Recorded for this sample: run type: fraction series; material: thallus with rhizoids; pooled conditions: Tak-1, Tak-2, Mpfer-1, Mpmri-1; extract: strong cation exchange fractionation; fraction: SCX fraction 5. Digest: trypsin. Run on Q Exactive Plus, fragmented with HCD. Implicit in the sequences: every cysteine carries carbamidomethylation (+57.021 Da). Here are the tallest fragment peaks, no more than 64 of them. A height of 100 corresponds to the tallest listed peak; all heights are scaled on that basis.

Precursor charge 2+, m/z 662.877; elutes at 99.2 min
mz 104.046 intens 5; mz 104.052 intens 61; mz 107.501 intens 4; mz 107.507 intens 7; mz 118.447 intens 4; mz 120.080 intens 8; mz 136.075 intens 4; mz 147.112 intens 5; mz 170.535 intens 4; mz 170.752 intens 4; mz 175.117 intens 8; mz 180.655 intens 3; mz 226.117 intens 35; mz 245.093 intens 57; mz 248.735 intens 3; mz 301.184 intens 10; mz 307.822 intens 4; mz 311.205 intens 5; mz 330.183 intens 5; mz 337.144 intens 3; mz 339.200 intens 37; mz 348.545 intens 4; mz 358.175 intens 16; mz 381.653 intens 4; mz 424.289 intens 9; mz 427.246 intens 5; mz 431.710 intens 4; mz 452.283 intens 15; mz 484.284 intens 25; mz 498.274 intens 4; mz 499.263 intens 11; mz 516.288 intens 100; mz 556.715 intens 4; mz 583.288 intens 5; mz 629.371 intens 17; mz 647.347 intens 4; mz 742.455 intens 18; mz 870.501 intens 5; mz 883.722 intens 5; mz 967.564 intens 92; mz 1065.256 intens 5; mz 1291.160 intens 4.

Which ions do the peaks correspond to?
y1 = 175.117; y4 = 516.288; y5 = 629.371; y6 = 742.455; y8 = 967.564; y8^2 = 484.284; b2 = 245.093; b3 = 358.175; b5 = 583.288; y4-18 = 498.274; y4-17 = 499.263; y7-17^2 = 427.246; a3 = 330.183; int(PQ) = 226.117; int(LPQ) = 339.200; int(LPQL) = 452.283; immonium M = 104.052; immonium F = 120.080

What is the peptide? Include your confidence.
[+42.0106]-AMLPQLIPPFR (almost certain)